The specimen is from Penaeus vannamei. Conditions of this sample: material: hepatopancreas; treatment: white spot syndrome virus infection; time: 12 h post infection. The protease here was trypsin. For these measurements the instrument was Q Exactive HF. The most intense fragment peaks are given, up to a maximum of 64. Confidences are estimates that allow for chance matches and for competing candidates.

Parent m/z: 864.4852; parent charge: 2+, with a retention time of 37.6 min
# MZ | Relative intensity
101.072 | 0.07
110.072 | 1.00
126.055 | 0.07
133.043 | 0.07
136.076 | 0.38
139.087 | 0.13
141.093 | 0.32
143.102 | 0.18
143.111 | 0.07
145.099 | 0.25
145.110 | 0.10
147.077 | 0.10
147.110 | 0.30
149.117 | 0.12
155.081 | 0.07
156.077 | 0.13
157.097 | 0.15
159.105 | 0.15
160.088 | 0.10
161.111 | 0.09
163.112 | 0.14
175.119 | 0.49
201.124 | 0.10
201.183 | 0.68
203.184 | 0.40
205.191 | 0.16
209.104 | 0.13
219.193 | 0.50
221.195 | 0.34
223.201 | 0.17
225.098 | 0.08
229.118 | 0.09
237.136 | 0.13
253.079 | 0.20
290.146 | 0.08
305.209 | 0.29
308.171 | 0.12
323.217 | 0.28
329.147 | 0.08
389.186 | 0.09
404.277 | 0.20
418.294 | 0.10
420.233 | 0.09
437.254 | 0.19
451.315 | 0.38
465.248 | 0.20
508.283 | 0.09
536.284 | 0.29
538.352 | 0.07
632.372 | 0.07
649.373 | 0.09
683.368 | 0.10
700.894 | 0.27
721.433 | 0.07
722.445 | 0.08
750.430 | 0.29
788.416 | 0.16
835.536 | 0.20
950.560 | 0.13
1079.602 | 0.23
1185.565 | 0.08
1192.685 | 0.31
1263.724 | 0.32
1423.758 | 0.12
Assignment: LDVHAIEDLK[+304.2054]DR - 99%
Modifications: an iTRAQ 8-plex tag on K10 | Formula: C68[13C]7H126N21[15N]O24 | Backbone bonds with an ion: 10 of 11 | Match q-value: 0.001 | Protein match: Alanine--tRNA ligase (C7M84_024675, A0A3R7PZK5) | Position in protein: 495-506 | Order not shown by the fragments: L1-D2
Fragment matches:
  110.072 imm(H)
  175.119 y1
  201.124 a2
  229.118 b2
  290.146 y2
  308.171 internal VHA
  437.254 a4
  465.248 b4
  536.284 b5
  632.372 y8++
  649.373 b6
  700.894 y9++
  722.445 y3
  750.430 y10++
  835.536 y4
  950.560 y5
  1079.602 y6
  1192.685 y7
  1263.724 y8